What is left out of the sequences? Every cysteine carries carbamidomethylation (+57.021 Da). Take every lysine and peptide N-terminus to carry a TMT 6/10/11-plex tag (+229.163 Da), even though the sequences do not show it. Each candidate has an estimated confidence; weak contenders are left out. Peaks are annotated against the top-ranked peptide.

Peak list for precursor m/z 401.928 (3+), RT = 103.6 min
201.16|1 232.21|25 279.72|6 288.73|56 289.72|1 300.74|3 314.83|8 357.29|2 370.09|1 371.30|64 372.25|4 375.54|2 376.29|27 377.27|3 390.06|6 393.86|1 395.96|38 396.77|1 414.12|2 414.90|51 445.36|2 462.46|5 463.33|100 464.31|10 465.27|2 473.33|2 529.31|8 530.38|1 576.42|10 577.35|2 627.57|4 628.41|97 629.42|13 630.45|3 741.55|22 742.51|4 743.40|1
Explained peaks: 232.21 [y2++], 288.73 [y3++], 314.83 [b4++], 371.30 [b5++], 376.29 [y1], 377.27 [y1 isotope], 395.96 [parent-H2O+++], 414.90 [b6++], 463.33 [y2], 464.31 [y2 isotope], 529.31 [b3], 530.38 [b3 isotope], 576.42 [y3], 577.35 [y3 isotope], 628.41 [b4], 629.42 [b4 isotope], 741.55 [b5], 742.51 [b5 isotope]
Proposed peptide: LEGVISK
Conf.: uncertain
Other candidates: LEGVLSK [outside chance]; IEGVISK [outside chance]

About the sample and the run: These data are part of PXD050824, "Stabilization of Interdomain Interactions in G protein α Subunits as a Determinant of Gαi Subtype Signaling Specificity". Taxonomy: Homo sapiens. Digestion: trypsin. Instrument = Orbitrap Fusion; fragmentation = CID. Low-resolution MS/MS; allow 0.5 m/z on fragment masses.